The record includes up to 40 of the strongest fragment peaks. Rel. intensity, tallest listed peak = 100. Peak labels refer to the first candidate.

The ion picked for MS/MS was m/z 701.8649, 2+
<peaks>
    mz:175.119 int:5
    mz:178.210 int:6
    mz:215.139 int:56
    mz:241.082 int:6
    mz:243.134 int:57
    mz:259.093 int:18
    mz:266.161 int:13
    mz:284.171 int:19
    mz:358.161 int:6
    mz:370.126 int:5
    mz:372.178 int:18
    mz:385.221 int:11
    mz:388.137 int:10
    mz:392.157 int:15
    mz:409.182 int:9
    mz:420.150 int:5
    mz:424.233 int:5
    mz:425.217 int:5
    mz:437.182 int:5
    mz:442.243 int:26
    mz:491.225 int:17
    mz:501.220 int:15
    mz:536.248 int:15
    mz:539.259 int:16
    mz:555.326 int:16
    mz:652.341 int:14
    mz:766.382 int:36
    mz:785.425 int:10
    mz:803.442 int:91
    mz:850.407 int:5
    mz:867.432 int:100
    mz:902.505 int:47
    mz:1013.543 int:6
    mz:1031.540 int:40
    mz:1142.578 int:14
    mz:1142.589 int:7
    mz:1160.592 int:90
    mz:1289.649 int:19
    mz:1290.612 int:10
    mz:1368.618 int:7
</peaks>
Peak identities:
m/z 284.171: y2
m/z 385.221: y3
m/z 442.243: y4
m/z 555.326: y5
m/z 803.442: y7
m/z 902.505: y8
m/z 1031.540: y9
m/z 1160.592: y10
m/z 1289.649: y11
m/z 243.134: b2
m/z 372.178: b3
m/z 501.220: b4
m/z 266.161: y2-H2O
m/z 424.233: y4-H2O
m/z 425.217: y4-NH3
m/z 785.425: y7-H2O
m/z 1013.543: y9-H2O
m/z 1142.589: y10-H2O
m/z 215.139: a2
m/z 241.082: internal EE-H2O
m/z 259.093: internal EE
m/z 358.161: internal EEV
m/z 370.126: internal EEE-H2O
m/z 388.137: internal EEE
Candidate: IEEEVTFLGTHK 0.99
Modified residues: none | Molecular formula: C63H99N15O21 | Theoretical neutral mass: 1401.7140 Da | Precursor error: +0.9 ppm | Share of listed intensity explained: 68% | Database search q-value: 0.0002 | From protein: Tether containing UBX domain for GLUT4 isoform X1 (LOC113495775, A0A7E5VQQ9) | Residues: 284-295 | Precursor neutral mass: 1401.715 Da | Order not shown by the fragments: T6-F7, H11-K12

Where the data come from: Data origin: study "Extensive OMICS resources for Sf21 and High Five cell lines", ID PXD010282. Species listed for the study: Spodoptera frugiperda and Trichoplusia ni. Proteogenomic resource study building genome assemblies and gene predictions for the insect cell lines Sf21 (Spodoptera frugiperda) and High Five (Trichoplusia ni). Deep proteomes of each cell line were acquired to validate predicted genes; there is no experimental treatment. Sample conditions: strain: High Five; material: cells; extract: tryptic peptides, high pH reversed-phase prefractionated; method: MaxQuant Andromeda peak list, HCD FTMS. Protein cleavage by trypsin. The peak lists were processed by MaxQuant, which moves fragments of known charge to their 1+ m/z.